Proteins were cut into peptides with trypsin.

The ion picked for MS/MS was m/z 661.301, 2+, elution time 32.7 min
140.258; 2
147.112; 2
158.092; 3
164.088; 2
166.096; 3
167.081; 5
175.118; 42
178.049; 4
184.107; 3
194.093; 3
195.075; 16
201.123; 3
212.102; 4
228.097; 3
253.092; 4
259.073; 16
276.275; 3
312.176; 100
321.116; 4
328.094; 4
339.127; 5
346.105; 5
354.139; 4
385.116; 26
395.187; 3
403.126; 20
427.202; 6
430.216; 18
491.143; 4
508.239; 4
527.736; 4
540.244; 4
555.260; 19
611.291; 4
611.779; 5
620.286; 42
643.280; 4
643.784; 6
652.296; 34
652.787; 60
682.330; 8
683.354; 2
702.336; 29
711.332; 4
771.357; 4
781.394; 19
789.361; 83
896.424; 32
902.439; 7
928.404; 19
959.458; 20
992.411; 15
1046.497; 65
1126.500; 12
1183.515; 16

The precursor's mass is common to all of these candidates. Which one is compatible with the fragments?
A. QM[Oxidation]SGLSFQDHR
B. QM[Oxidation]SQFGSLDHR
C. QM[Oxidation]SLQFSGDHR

Option A, QM[Oxidation]SGLSFQDHR.

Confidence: 99%
Fragment annotation:
mz,ion
158.092,y1-17
175.118,y1
201.123,internal-LS
212.102,b2-64
253.092,internal-DH
259.073,b2-17
312.176,y2
346.105,b3-17
395.187,y6(2+)
403.126,b4-17
427.202,y3
555.260,y4
652.296,precursor-18(2+)
652.787,precursor-17(2+)
771.357,y6-18
789.361,y6
902.439,y7
959.458,y8
992.411,b9-18
1046.497,y9